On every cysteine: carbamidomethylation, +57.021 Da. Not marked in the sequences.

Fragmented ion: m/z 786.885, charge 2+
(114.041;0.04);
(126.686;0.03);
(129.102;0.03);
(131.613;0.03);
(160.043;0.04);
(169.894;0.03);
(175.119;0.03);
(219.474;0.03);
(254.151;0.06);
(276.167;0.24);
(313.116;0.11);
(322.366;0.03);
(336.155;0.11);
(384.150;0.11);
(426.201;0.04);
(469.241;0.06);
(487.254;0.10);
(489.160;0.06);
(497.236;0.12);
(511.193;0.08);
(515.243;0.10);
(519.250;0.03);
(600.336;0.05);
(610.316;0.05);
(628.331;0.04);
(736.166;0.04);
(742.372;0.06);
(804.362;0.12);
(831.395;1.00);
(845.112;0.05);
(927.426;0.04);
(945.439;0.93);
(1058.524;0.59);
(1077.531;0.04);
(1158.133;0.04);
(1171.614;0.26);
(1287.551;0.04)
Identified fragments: y1 = 175.119 | y2 = 276.167 | y4 = 519.250 | y7 = 831.395 | y8 = 945.439 | y9 = 1058.524 | y10 = 1171.614 | b6 = 515.243 | b7 = 628.331 | b8 = 742.372 | y8-H2O = 927.426 | b5-H2O = 384.150 | b6-H2O = 497.236 | b7-H2O = 610.316 | a6 = 487.254 | a7 = 600.336
Top hit: AN[Deamidated]GGTLINPNTQDTR
Match probability: 95%
Calculated mass: 1571.7540 Da; Explained intensity: 77%; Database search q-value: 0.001; Protein match: Periplasmic chaperone for outer membrane proteins SurA (SAMN05444388_11337, A0A1M5U7T8); Residues: 357-371; Taxon: Flavobacterium johnsoniae; Observed mass: 1571.755 Da

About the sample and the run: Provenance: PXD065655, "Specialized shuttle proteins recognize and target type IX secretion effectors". Organism of origin: Flavobacterium johnsoniae. Recorded for this sample: strain: CJ1827 (streptomycin-resistant derivative of ATCC 17061); material: cell lysate; medium: Casitone Yeast Extract (CYE); extract: anti-GFP co-immunoprecipitation after DSSO cross-linking. Cleavage enzyme: trypsin. The mass spectrometer was Q Exactive Plus. Fragment peaks have been charge-reduced to 1+ wherever their charge could be determined.